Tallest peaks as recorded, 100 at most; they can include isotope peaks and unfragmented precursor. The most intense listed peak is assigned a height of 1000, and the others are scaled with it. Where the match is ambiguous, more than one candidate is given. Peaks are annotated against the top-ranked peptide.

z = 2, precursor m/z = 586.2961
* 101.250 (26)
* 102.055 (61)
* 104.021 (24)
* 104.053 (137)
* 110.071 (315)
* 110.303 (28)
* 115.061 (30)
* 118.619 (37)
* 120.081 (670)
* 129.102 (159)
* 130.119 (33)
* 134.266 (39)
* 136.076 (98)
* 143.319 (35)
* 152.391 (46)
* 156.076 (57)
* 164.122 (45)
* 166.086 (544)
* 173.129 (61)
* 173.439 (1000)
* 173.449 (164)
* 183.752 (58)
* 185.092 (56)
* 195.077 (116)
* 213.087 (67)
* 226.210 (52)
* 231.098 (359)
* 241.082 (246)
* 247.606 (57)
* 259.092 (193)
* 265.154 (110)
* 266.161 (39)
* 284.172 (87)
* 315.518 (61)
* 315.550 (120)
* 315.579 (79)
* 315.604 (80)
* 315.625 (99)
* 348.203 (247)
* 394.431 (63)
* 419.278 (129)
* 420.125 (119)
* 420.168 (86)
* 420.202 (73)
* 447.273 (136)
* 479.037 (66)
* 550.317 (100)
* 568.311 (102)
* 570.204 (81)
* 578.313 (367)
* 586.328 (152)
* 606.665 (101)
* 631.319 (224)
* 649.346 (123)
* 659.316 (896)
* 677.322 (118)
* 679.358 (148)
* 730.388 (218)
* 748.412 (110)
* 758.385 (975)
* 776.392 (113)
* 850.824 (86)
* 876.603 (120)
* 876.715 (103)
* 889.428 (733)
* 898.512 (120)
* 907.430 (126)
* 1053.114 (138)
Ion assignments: y(1) (166.09), y(2) (265.15), b(2) (259.09), b(6) (677.32), b(7) (776.39), b(8) (907.43), b(2)-H2O (241.08), b(6)-H2O (659.32), b(7)-H2O (758.39), b(8)-H2O (889.43), a(1) (102.06), a(2) (231.10), int(PLH) (348.20), int(PLHV) (447.27), int(PLHVM) (578.31), immonium M (104.05), immonium H (110.07), immonium F (120.08)
Top hit: EEAPLHVMVF
Probability: 99%
Formula: C54H82N12O15S
Precursor mass error: +2.8 ppm
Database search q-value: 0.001
Protein match: Serine palmitoyltransferase 3 (SPTLC3, Q9NUV7)
Species: Homo sapiens
Precursor neutral mass: 1170.578 Da
Order not fixed by the main ion series: A3-H6

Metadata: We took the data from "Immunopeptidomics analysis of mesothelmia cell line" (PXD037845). The sample was prepared from Homo sapiens. No protease digestion was performed before the peptides were measured. Acquired on Orbitrap Fusion.